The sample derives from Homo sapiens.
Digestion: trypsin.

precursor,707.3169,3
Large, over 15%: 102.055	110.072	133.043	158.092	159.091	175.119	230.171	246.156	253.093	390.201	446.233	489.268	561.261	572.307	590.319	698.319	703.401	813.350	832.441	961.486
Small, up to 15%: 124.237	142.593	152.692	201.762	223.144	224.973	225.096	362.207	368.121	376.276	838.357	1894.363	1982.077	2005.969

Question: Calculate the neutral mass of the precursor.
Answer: By the relation M = (m/z − 1.00728) × 3, M is 2118.929 Da.

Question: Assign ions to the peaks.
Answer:
imm. E 102.055
imm. H 110.072
imm. C(cam) 133.043
y1-NH3 158.092
imm. W 159.091
y1 175.119
internal DH-CO 225.096
whole tag 230.171
y2 246.156
internal DH 253.093
a1 362.207
internal DHD 368.121
b1 390.201
y4 446.233
b2 489.268
y5 561.261
b3-H2O 572.307
b3 590.319
y6 698.319
b4 703.401
y7 813.350
b5 832.441
b6 961.486

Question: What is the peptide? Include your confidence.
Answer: [TMT6plex]-C[Carbamidomethyl]VTIEEC[Carbamidomethyl]WDHDAEAR
Confidence: 99%

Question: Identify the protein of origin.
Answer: Activin receptor type-2B (ACVR2B, Q13705), residues 454 to 468.

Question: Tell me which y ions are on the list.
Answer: y1, y2, y4, y5, y6 and y7.

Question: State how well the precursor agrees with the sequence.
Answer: Against the calculated m/z of 707.3173, the error is -0.6 ppm.